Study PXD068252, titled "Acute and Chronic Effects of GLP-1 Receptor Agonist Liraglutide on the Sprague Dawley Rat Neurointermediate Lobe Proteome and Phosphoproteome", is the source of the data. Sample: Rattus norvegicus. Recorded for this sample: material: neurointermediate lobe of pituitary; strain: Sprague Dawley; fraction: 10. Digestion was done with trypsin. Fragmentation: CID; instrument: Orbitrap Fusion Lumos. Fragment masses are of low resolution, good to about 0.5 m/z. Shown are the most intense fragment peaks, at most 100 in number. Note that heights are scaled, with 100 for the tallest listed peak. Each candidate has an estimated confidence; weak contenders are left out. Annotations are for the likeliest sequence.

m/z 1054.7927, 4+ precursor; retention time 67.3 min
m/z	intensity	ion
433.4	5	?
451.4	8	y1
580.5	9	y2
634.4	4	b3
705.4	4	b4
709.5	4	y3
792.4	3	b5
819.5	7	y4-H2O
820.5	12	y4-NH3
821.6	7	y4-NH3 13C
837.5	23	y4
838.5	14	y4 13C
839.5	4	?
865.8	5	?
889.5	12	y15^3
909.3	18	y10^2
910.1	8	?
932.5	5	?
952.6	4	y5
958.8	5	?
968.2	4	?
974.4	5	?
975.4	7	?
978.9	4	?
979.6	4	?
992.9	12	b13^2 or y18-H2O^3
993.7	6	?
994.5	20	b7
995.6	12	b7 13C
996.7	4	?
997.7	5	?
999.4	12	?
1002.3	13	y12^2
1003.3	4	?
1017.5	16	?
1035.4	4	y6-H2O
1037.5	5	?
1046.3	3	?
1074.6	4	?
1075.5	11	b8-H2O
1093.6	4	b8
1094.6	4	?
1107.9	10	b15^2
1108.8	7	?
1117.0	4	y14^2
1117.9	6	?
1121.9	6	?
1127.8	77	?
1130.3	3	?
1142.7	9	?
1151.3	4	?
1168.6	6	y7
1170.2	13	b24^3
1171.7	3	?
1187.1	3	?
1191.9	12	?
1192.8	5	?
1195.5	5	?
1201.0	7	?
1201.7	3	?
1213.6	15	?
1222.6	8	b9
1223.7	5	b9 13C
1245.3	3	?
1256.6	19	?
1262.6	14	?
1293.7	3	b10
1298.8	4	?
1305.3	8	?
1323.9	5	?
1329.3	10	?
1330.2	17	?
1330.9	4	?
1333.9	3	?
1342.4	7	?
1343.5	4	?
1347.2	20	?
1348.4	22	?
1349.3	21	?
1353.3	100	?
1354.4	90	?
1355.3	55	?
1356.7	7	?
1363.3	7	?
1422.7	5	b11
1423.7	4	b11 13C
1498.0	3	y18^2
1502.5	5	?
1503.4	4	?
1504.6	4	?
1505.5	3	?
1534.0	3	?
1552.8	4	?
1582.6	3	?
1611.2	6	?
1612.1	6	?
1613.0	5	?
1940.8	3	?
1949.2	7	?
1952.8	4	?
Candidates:
* (+304.21)-QSNASSDVEAEEK(+304.21)ETSVSK(+304.21)EDTDQEEK(+304.21) (prob. 0.99)
PTMs: a TMTpro tag on the N-terminus, a TMTpro tag on K13, a TMTpro tag on K19 and a TMTpro tag on K27 | Formula: C150[13C]28H291N37[15N]8O70 | Theoretical neutral mass: 4215.1297 Da | Precursor error: +2.9 ppm | Protein match: PC4 and SFRS1-interacting protein (Psip1, Q812D1) | Residues: 101-127 | Organism: Rattus norvegicus | Observed mass: 4215.142 Da